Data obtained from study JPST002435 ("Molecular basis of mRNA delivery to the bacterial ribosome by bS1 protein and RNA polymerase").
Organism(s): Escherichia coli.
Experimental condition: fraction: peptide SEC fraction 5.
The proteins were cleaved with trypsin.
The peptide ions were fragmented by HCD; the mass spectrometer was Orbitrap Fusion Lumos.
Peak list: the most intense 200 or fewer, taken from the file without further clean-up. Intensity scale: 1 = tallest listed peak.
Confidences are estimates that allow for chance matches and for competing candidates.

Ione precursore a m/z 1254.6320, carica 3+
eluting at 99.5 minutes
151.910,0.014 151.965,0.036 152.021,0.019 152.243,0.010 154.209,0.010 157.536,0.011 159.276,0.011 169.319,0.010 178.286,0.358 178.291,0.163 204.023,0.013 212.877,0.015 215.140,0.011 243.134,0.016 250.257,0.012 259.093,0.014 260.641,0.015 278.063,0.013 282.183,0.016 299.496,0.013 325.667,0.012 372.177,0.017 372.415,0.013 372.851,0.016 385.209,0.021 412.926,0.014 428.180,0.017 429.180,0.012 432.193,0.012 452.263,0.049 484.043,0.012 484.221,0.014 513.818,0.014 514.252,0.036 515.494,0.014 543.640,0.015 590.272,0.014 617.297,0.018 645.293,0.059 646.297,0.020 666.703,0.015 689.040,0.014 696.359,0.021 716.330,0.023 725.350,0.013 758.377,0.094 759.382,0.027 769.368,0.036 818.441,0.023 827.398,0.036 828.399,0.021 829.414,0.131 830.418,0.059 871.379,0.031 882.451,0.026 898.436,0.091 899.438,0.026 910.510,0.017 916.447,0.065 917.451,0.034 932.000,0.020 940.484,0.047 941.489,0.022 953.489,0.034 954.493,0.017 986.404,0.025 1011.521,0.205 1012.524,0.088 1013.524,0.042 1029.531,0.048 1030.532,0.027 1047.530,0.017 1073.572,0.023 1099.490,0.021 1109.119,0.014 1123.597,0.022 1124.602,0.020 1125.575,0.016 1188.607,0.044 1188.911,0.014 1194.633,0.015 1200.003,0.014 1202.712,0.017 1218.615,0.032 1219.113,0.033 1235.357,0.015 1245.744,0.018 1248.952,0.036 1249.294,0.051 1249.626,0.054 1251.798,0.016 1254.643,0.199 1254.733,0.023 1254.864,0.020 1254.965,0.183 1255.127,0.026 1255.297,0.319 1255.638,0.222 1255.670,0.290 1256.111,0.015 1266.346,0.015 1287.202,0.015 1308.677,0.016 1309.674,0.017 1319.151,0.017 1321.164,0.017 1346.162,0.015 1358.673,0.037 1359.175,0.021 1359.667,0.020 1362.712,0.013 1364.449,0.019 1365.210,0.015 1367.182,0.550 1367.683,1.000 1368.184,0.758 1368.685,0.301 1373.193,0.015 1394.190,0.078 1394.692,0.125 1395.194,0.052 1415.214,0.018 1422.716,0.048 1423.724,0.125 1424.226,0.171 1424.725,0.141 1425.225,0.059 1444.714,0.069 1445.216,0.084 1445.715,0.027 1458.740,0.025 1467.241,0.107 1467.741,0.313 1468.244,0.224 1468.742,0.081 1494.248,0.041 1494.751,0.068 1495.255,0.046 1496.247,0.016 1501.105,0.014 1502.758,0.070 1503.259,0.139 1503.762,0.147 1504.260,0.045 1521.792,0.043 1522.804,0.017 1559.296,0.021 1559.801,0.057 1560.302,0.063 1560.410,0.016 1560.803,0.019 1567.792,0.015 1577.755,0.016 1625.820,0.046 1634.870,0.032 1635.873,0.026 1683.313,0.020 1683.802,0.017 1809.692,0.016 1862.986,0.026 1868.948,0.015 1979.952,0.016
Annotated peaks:
1367.683 → y25++ 13C
1368.184 → y25++ 13C2
1367.182 → y25++
1467.741 → y27++ 13C
1368.685 → y25++ 13C3
1468.244 → y27++ 13C2
1011.521 → b10-H2O+
1424.226 → y26++ 13C
1503.762 → y28++ 13C2
1424.725 → y26++ 13C2
1503.259 → y28++ 13C
829.414 → b8+
1423.724 → y26++
1467.241 → y27++
758.377 → b7+
898.436 → b9-H2O+
1012.524 → b10-H2O+ 13C
1468.742 → y27++ 13C3
1502.758 → y28++
1494.751 → y28-NH3++ 13C
916.447 → b9+
1560.302 → y29++ 13C2
645.293 → b6+
830.418 → b8+ 13C
1425.225 → y26++ 13C3
1559.801 → y29++ 13C
1249.626 → prec-NH3+++ 13C2
1249.294 → prec-NH3+++ 13C
452.263 → y4+
1422.716 → y14+
1029.531 → b10+
1495.255 → y28-NH3++ 13C2
1504.260 → y28++ 13C3
1521.792 → y15+
1013.524 → b10-H2O+ 13C2
1494.248 → y28-NH3++
1358.673 → y25-NH3++
1248.952 → prec-NH3+++
514.252 → b5+
769.368 → y7+
953.489 → y9+
917.451 → b9+ 13C
1219.113 → y22++ 13C
1634.870 → y16+
1218.615 → y22++
1030.532 → b10+ 13C
759.382 → b7+ 13C
899.438 → b9-H2O+ 13C
882.451 → y8+
1635.873 → y16+ 13C
1862.986 → y18+
1458.740 → y27-NH3++
1123.597 → y11+
1359.175 → y25-NH3++ 13C
1559.296 → y29++
385.209 → b4+
1359.667 → y25-NH3++ 13C2
646.297 → b6+ 13C
932.000 → y18++
1124.602 → y11+ 13C
1560.803 → y29++ 13C3
1415.214 → y26-NH3++
617.297 → a6+
372.177 → IEE internal
1522.804 → y15+ 13C
954.493 → y9+ 13C
1309.674 → y13+ 13C
1308.677 → y13+
282.183 → LPA internal
243.134 → IE internal
1125.575 → y21++
1194.633 → y12+
259.093 → EE internal
484.221 → PAEW internal
429.180 → MEPA internal
215.140 → IE-CO internal
Sequence: AAIEEMLASLPAEWC[+57.0215]NIDILVNNAGLALGMEPAHK, 99%
Modifications: carbamidomethylation on C15
Chemical formula: C165H265N43O51S3
Theoretical neutral mass: 3760.8627 Da
Mass error: +3.1 ppm
Intensity explained: 65%
Cleavages seen: 20 of 34
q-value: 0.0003
Protein's organism: Escherichia coli